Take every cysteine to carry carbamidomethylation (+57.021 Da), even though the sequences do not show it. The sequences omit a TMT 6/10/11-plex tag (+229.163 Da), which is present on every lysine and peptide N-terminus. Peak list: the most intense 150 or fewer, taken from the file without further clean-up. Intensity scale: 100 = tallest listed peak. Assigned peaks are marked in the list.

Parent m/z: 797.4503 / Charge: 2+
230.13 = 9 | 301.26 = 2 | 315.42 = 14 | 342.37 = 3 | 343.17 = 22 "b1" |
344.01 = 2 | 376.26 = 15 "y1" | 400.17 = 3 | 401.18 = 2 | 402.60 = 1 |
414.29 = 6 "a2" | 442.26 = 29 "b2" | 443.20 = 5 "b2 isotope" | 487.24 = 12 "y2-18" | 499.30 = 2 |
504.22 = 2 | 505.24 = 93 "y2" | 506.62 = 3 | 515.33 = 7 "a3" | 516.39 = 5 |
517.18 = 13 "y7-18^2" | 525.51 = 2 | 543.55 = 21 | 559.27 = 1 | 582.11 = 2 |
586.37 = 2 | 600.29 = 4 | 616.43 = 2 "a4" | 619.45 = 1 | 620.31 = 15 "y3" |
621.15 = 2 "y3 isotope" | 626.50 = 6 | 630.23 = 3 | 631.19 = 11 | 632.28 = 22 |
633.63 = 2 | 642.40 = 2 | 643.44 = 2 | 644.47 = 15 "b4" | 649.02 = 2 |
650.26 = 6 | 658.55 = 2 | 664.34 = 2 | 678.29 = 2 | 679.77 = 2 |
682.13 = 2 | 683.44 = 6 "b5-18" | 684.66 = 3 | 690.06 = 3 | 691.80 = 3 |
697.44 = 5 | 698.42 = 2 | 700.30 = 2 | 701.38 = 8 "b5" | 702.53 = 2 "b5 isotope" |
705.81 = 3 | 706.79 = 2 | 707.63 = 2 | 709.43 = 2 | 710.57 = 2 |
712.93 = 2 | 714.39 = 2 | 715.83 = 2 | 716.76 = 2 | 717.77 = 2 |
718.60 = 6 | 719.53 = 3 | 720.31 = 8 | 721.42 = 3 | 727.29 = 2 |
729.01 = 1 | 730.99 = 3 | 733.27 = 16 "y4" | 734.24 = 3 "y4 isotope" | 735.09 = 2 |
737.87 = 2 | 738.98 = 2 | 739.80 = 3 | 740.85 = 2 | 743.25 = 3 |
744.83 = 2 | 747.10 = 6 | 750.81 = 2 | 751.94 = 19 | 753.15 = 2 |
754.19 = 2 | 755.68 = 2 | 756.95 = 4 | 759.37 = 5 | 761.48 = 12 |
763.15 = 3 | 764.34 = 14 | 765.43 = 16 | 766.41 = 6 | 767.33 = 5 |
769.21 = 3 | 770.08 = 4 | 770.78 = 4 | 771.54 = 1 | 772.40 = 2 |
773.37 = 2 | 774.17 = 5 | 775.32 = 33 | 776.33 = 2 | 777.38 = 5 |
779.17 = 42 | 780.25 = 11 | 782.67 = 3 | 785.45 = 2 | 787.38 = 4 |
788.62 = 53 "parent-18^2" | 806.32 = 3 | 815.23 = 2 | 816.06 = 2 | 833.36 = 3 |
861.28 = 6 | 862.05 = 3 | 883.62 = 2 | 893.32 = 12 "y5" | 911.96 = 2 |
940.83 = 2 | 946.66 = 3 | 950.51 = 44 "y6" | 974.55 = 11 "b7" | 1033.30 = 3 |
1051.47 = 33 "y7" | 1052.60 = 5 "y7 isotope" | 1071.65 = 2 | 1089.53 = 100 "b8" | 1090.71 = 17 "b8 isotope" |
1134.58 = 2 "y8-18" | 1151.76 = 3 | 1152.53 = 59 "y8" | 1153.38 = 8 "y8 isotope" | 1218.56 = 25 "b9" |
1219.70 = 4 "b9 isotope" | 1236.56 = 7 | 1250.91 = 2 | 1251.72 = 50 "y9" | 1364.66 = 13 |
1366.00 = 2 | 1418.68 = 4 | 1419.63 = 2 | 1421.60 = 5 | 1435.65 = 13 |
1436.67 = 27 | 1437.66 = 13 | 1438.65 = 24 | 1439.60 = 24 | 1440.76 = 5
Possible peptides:
#1 LVTTGCIDEK	99%
PTMs: only the fixed ones; Monoisotopic mass: 1592.8849 Da; Explained intensity: 53%; Cleavages seen: 9 of 9; Species: Saccharomyces cerevisiae; Order taken from the database: none

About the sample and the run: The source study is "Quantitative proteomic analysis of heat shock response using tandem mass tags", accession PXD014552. Origin (species): Saccharomyces cerevisiae. Sample details: run type: fraction series; method: TMT 2-plex, multinotch SPS-MS3, Orbitrap Fusion; fraction: fraction 19. Fragment tolerance: 0.5 m/z.